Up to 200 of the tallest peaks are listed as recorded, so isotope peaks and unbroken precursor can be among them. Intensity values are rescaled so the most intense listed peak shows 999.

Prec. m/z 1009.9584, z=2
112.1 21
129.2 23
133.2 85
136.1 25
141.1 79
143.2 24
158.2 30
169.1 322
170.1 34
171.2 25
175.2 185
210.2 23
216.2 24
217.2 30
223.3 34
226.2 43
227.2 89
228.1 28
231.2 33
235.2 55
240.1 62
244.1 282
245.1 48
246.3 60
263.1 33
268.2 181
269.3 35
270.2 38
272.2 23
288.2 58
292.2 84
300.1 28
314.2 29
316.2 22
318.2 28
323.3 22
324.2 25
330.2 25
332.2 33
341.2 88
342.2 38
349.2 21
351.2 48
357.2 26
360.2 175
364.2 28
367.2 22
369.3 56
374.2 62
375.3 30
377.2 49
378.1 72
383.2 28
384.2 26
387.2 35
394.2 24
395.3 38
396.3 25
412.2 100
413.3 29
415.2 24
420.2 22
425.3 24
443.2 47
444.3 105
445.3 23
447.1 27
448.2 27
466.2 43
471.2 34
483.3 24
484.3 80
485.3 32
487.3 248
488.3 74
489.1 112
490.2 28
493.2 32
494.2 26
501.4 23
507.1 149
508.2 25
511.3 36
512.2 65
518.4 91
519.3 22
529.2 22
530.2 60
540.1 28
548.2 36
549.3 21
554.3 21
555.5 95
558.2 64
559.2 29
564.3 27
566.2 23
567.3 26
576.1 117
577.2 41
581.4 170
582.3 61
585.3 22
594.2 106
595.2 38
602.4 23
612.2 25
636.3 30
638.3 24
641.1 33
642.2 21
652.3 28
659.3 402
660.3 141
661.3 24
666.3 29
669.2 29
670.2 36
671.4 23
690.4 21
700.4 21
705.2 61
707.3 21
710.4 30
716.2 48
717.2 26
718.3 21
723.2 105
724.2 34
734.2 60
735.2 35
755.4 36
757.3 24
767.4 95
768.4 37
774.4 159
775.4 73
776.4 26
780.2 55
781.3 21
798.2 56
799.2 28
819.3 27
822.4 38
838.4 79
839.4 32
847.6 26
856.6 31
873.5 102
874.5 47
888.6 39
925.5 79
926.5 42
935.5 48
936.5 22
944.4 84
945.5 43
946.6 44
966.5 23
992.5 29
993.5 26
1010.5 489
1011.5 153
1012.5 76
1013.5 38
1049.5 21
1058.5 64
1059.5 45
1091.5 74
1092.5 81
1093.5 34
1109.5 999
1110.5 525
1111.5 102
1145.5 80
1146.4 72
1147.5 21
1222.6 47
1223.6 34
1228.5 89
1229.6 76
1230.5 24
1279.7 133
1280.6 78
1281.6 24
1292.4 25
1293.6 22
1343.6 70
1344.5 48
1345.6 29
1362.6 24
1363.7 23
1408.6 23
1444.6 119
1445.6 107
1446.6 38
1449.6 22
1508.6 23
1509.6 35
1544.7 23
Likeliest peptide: DQPAVTDM(ox)SNAVDGDLQAR
Chance of being right: 99%
Monoisotopic mass: 2017.9011 Da; Mass error: +0.6 ppm; Backbone bonds with an ion: 13 of 18; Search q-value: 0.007; Protein's organism: Escherichia coli; Observed mass: 2017.902 Da; Termini: one end was not made by the enzyme; Stretches of unproven order: D1-Q2, D7-N10, Q17-A18
Peak annotations: {"175.2": "y1", "374.2": "y3", "487.3": "y4", "602.4": "y5", "659.3": "y6", "774.4": "y7", "873.5": "y8", "944.4": "y9", "244.1": "b2", "341.2": "b3", "412.2": "b4", "511.3": "b5", "612.2": "b6", "357.2": "y3-17", "585.3": "y5-17", "226.2": "b2-18", "227.2": "b2-17", "323.3": "b3-18", "324.2": "b3-17", "394.2": "b4-18", "395.3": "b4-17", "493.2": "b5-18", "594.2": "b6-18", "710.4": "b7-17", "1228.5": "b12-17", "216.2": "a2", "483.3": "a5", "413.3": "b4 13C", "488.3": "y4 13C", "660.3": "y6 13C", "775.4": "y7 13C", "945.5": "y9 13C", "1229.6": "b12-17 13C"}

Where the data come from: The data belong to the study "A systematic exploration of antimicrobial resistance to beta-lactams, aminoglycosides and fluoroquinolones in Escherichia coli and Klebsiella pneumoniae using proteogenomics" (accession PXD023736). Taxonomy: Escherichia coli. Experimental condition: material: cell pellet; medium: Mueller-Hinton II broth; time: overnight culture. Protein digestion was performed with trypsin. The measurements used Orbitrap Fusion Lumos as the mass spectrometer and HCD for fragmentation. Fragment masses are of low resolution, good to about 0.5 m/z.